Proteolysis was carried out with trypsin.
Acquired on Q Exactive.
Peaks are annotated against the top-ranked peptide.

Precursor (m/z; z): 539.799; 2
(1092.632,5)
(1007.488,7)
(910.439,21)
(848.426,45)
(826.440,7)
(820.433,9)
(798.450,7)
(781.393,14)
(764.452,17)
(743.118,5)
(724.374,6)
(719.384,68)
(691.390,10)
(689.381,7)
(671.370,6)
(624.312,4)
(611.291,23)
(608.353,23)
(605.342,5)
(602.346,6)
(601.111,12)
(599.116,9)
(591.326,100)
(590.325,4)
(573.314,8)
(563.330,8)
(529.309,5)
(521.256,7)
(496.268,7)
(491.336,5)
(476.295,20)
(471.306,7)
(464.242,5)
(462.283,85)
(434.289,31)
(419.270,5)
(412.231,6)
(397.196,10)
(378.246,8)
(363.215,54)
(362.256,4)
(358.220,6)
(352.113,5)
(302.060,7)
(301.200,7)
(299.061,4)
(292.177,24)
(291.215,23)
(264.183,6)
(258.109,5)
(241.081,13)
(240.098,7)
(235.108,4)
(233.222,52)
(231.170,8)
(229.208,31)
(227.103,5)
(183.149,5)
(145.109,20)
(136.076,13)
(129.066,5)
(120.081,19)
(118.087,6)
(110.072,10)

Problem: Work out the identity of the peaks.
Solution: y1 (118.087), imm(F) (120.081), cleaved tag (145.109), y2 (231.170), EQ-H2O internal (240.098), EQ internal (258.109), a1 (264.183), b1 (292.177), b2 (363.215), a3 (434.289), b3 (462.283), a4 (563.330), b4-H2O (573.314), b4 (591.326), a5 (691.390), b5 (719.384), a6 (820.433), b6 (848.426)

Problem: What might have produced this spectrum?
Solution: (itraq4)-FAVEQELV
Match confidence: near certain

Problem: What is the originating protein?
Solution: Adhesin MafA (mafA, Q9X6P2), residues 34 to 41 (shared; other genes: 3).

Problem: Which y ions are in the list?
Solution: y1 and y2.